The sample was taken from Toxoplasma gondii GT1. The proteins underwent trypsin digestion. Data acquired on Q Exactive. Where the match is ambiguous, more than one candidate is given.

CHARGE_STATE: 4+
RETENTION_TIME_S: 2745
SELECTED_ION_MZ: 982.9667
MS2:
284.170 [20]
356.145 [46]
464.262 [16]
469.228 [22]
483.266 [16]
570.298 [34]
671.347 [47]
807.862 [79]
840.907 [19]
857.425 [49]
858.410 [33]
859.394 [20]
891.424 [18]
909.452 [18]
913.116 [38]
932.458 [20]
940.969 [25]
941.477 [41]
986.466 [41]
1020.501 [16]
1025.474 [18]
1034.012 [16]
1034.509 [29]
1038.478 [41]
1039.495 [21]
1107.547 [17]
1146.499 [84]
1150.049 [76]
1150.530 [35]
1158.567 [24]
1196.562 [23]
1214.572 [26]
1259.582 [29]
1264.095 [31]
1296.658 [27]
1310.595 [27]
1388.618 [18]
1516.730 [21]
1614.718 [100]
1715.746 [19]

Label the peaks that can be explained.
284.170,y2 +HK
483.266,y4 +AQ
570.298,y5 +S
671.347,y6 +T
857.425,y7 +W
986.466,y8 +E
1146.499,y9 +C[Carbamidomethyl]
1259.582,y10 +I
1388.618,y11 +E
1614.718,y13 +PE
807.862,y13++
464.262,b4
1038.478,b10
1196.562,b12 +SA
1310.595,b13 +N
840.907,b16++ +KEI
940.969,b18++ +SL
1034.012,b19++ +W
1107.547,b20++ +F
891.424,b9-H2O
932.458,b18-NH3++
356.145,internal PEE
469.228,internal PEEI
941.477,b18++ M+1
1034.509,b19++ M+1

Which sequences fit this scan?
- NIVHGSDSVESANKEISLWFTPEEIC[Carbamidomethyl]EWTSAQHK (very strong)

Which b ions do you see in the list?
b4, b10, b12, b13, b16, b18, b19 and b20.

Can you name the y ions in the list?
y2, y4, y5, y6, y7, y8, y9, y10, y11 and y13.

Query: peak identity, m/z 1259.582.
The peak at m/z 1259.582 is y10: the last 10 residues (ICEWTSAQHK), charge 1+.